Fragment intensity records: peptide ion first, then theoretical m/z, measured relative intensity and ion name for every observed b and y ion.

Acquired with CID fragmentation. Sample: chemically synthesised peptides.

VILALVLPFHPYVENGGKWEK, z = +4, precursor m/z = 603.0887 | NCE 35
197.4481;1[y4+++] 213.1598;23[b2+] 216.4552;1[y5+++] 231.6210;1[y3++] 235.4624;1[y6+++] 273.4767;1[y7+++] 276.1554;1[y2+] 316.4909;1[y8+++] 324.1792;1[y5++] 326.2438;15[b3+]
349.5137;1[y9+++] 352.6899;2[y6++] 397.2809;28[b4+] 403.8681;1[y10+++] 409.7114;4[y7++] 436.2191;1[y11+++] 462.2347;1[y3+] 474.2327;1[y8++] 510.3650;35[b5+] 523.7669;1[y9++]
530.9282;5[y13+++] 552.3524;2[b10++] 600.8788;1[b11++] 600.9738;1[y15+++] 605.2986;1[y10++] 609.4334;7[b6+] 647.3511;1[y5+] 650.0400;1[b18+++] 653.8250;10[y11++] 671.6913;100[y17+++]
682.4105;1[b12++] 704.3726;2[y6+] 712.0665;1[b19+++] 722.3544;19[y12++] 722.5175;19[b7+] 770.7597;5[y20+++] 795.8886;9[y13++] 796.4659;9[b14++] 818.4155;3[y7+] 819.5703;2[b8+]
844.4150;70[y14++] 853.4874;1[b15++] 900.9570;32[y15++] 910.5089;1[b17++] 947.4581;1[y8+] 950.4912;14[y16++] 966.6387;1[b9+] 974.5564;1[b18++] 1042.5519;1[y18++] 1046.5265;1[y9+]
1067.5961;1[b19++] 1103.6975;1[b10+] 1209.5898;1[y10+] 1306.6426;1[y11+]

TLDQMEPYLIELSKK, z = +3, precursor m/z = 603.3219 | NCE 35
181.6235;1[y3++] 215.1390;4[b2+] 238.1656;1[y4++] 275.2078;2[y2+] 302.6869;1[y5++] 330.1660;1[b3+] 359.2289;1[y6++] 362.2398;1[y3+] 415.7709;1[y7++] 458.2245;1[b4+]
475.3239;1[y4+] 497.3026;1[y8++] 545.8290;2[y9++] 589.2650;1[b5+] 604.3665;1[y5+] 610.3503;1[y10++] 675.8705;8[y11++] 717.4505;1[y6+] 718.3076;1[b6+] 739.8998;9[y12++]
797.4133;100[y13++] 815.3604;1[b7+] 830.5346;1[y7+] 831.4264;1[b14++] 853.9553;2[y14++] 978.4237;1[b8+] 993.5979;1[y8+] 1090.6506;1[y9+] 1091.5078;1[b9+] 1204.5918;1[b10+]
1219.6932;1[y10+] 1350.7338;1[y11+]

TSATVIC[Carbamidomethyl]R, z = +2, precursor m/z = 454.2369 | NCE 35
175.1190;5[y1+] 189.0870;25[b2+] 260.1241;9[b3+] 274.1547;1[y4++] 324.6785;1[y5++] 335.1496;18[y2+] 360.1971;12[y6++] 361.1718;25[b4+] 403.7131;2[y7++] 448.2337;100[y3+]
460.2402;5[b5+] 547.3021;45[y4+] 573.3243;8[b6+] 648.3497;52[y5+] 719.3868;85[y6+] 733.3549;5[b7+] 806.4189;4[y7+]

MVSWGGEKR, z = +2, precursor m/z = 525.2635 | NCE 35
175.1190;5[y1+] 231.1162;13[b2+] 245.1426;1[y4++] 273.6534;1[y5++] 303.2139;35[y2+] 318.1482;8[b3+] 366.6930;7[y6++] 410.2090;100[y7++] 432.2565;2[y3+] 438.2076;1[b8++]
459.7432;14[y8++] 489.2780;10[y4+] 504.2275;4[b4+] 546.2994;45[y5+] 561.2490;1[b5+] 618.2704;1[b6+] 732.3787;23[y6+] 747.3130;11[b7+] 819.4108;86[y7+] 875.4080;2[b8+]
918.4792;5[y8+]

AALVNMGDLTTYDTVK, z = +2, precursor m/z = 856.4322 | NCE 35
246.1812;1[y2+] 256.1656;4[b3+] 347.2289;4[y3+] 355.2340;7[b4+] 462.2558;13[y4+] 469.2769;5[b5+] 528.2664;1[y9++] 600.3174;15[b6+] 622.2974;5[y11++] 625.3192;13[y5+]
657.3389;3[b7+] 679.3188;5[y12++] 726.3668;28[y6+] 728.8530;17[y13++] 772.3658;8[b8+] 785.3951;16[y14++] 820.9136;2[y15++] 827.4146;42[y7+] 885.4499;8[b9+] 940.4986;19[y8+]
986.4976;8[b10+] 1055.5255;18[y9+] 1087.5452;3[b11+] 1112.5470;100[y10+] 1243.5875;39[y11+] 1250.6085;5[b12+] 1357.6304;63[y12+] 1365.6355;4[b13+] 1456.6989;8[y13+] 1466.6832;2[b14+]
1565.7516;4[b15+] 1569.7828;1[y14+]

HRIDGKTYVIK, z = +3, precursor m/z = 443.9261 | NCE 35
147.1128;17[y1+] 180.1363;1[y3++] 204.1293;1[b3++] 260.1969;14[y2+] 261.6428;39[b4++] 261.6679;39[y4++] 290.1535;1[b5++] 294.1673;8[b2+] 312.1918;4[y5++] 354.2010;23[b6++]
359.2653;5[y3+] 376.2393;4[y6++] 404.7249;100[b7++] 404.7500;100[y7++] 407.2514;6[b3+] 462.2635;4[y8++] 486.2565;7[b8++] 518.8055;8[y9++] 522.2783;81[b4+] 522.3286;81[y4+]
535.7907;36[b9++] 579.2997;9[b5+] 592.3328;55[b10++] 623.3763;18[y5+] 707.3947;4[b6+] 808.4424;9[b7+] 808.4927;9[y7+] 971.5057;1[b8+] 1036.6038;1[y9+] 1070.5741;1[b9+]

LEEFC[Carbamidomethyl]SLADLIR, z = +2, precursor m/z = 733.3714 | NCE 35
243.1339;24[b2+] 288.2030;17[y2+] 372.1765;24[b3+] 394.2372;1[y7++] 401.2871;28[y3+] 474.2526;4[y8++] 516.3140;73[y4+] 519.2449;18[b4+] 547.7868;7[y9++] 587.3511;100[y5+]
612.3081;21[y10++] 676.8294;7[y11++] 679.2756;31[b5+] 700.4352;33[y6+] 766.3076;8[b6+] 787.4672;88[y7+] 879.3917;24[b7+] 947.4979;89[y8+] 950.4288;24[b8+] 1065.4557;15[b9+]
1094.5663;60[y9+] 1178.5398;14[b10+] 1223.6089;54[y10+] 1291.6239;26[b11+] 1352.6515;1[y11+]